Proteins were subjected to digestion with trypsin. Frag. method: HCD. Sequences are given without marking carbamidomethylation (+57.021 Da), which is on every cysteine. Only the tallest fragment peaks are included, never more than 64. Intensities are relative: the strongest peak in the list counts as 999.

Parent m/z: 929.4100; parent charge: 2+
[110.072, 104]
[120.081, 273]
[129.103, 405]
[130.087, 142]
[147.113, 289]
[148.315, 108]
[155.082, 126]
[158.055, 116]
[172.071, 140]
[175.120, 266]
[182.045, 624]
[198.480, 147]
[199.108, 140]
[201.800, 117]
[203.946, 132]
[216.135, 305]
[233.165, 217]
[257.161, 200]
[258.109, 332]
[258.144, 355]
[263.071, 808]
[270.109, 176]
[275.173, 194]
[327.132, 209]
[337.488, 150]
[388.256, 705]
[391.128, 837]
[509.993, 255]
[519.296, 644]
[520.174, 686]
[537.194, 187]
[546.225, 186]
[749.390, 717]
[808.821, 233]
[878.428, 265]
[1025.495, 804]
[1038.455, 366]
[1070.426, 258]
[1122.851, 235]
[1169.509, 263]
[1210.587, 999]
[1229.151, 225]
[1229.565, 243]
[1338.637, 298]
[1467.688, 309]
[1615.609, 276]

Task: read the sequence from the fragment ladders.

The neutral mass of the precursor (m/z 929.4100, 2+) is 1856.805 Da.

Stepping through the y ions from the C-terminus, beginning from water plus a proton (19.018):
y1 147.113: +128.095 = K
y2 275.173: +128.060 = Q
y3 388.256: +113.083 = L/I
y4 519.296: +131.040 = M
y6 749.390: +230.094 = possibly E + T, or M + V (order not shown)
y7 878.428: +129.038 = E
y8 1025.495: +147.067 = F
y10 1210.587: +185.092 = possibly A + N, or G + Q (order not shown)
y11 1338.637: +128.050 = Q
y12 1467.688: +129.051 = E
Delta mass, final y ion to intact peptide (MH+): 390.12 = residues not identified by this step

b series, N-terminal residue first, counted from a proton (1.007):
b2 263.071: +262.064 = possibly D + M(+15.99), or M + M (order not shown)
b3 391.128: +128.057 = Q
b4 520.174: +129.046 = E

Combined: <262.064>QEQ<185.092>FE<230.094>MLQK. These steps give only the mass of each gap. L stands for leucine or isoleucine, which have the same mass.

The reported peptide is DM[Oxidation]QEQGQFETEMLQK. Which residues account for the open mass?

The gap of 262.064 is DM[Oxidation], calculated 262.062.
The gap of 185.092 is GQ, calculated 185.080.
The gap of 230.094 is TE, calculated 230.090.
Total: 1856.792 Da calculated, 1856.805 Da from the precursor.

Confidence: 0.99
Labelled peaks:
mz,ion
147.113,y1
275.173,y2
388.256,y3
519.296,y4
749.390,y6
878.428,y7
1025.495,y8
1210.587,y10
1338.637,y11
1467.688,y12
263.071,b2
391.128,b3
520.174,b4
129.103,y1-H2O
130.087,y1-NH3
257.161,y2-H2O
258.144,y2-NH3
327.132,b3-CH4SO
258.109,QE internal
120.081,imm(F)